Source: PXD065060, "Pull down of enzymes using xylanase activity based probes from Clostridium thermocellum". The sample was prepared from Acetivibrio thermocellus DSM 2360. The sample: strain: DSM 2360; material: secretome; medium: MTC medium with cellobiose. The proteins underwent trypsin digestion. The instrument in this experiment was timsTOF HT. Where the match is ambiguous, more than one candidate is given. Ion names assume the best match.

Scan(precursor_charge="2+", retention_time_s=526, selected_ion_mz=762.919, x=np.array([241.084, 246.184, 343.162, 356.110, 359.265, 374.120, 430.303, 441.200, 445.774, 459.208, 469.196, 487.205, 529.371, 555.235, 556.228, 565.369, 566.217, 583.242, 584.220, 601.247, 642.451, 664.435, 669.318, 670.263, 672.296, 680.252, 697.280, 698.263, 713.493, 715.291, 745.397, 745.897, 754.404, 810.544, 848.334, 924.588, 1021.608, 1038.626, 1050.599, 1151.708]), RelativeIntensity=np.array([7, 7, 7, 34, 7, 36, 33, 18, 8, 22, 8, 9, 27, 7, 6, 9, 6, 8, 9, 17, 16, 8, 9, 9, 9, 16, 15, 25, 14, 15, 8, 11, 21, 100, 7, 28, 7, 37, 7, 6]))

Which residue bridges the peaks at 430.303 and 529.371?
Here the gap is 99.068, a match for valine (V) with its residue mass of 99.068.

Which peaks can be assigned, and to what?
810.54: y8, 1038.63: y10, 374.12: b3, 356.11: b3-H2O, 430.30: y4, 924.59: y9, 529.37: y5, 698.26: b6-NH3, 459.21: a4, 754.40: prec-NH3 2+, 601.25: b5, 642.45: y6, 715.29: b6, 697.28: b6-H2O, 713.49: y7, 584.22: b5-NH3, 487.21: b4, 565.37: PAIVAL internal, 583.24: b5-H2O, 469.20: b4-H2O, 241.08: b2-H2O, 246.18: y2, 1021.61: y10-NH3, 359.27: y3, 343.16: DLN internal, 1151.71: y11

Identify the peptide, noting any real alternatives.
#1 EEDLNNPAIVALVK: 99%

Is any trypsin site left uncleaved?
None present.

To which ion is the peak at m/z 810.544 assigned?
The identity of the m/z 810.544 peak is y8: the last 8 residues (PAIVALVK), charge 1+.

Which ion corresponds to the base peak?
That peak, m/z 810.544, is y8: the last 8 residues (PAIVALVK), charge 1+.

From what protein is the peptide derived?
Lipoprotein (Cthe_1555, A3DFQ2), residues 255 to 268.